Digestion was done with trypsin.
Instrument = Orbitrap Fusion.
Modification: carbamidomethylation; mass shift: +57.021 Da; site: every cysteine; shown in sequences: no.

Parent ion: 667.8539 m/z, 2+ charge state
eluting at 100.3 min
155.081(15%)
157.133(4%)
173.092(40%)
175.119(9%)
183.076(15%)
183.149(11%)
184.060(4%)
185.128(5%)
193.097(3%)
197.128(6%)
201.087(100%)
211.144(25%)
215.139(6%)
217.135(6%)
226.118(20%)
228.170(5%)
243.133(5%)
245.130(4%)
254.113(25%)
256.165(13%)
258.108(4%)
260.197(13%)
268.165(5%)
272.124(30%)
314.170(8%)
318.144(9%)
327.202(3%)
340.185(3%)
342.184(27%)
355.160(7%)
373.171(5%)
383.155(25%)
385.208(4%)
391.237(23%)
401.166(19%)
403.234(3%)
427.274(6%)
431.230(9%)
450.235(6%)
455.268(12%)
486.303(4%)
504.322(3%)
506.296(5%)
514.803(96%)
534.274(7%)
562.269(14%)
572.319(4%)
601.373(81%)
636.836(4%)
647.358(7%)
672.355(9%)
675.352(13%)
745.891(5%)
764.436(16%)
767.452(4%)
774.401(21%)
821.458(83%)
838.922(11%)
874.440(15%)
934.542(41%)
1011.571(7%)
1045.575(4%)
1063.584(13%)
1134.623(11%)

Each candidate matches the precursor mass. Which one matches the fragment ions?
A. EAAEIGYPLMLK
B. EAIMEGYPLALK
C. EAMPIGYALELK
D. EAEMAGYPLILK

A, that is, EAAEIGYPLMLK. In terms of matched b and y ions, the counts are 12 for A, 4 for B, 3 for C and 3 for D.

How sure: confident
Marked peaks: 173.092 [a2], 183.076 [b2-H2O], 183.149 [PL-CO internal], 201.087 [b2], 211.144 [PL internal], 215.139 [EI-CO internal], 217.135 [LM-CO internal], 243.133 [EI internal], 245.130 [LM internal], 254.113 [b3-H2O], 260.197 [y2], 272.124 [b3], 314.170 [AEI internal], 318.144 [GYP internal], 342.184 [PLM internal], 373.171 [a4], 383.155 [b4-H2O], 385.208 [AAEI internal], 391.237 [y3], 401.166 [b4], 431.230 [IGYP internal], 455.268 [PLML internal], 504.322 [y4], 601.373 [y5], 764.436 [y6], 821.458 [y7], 934.542 [y8], 1045.575 [y9-H2O], 1063.584 [y9], 1134.623 [y10]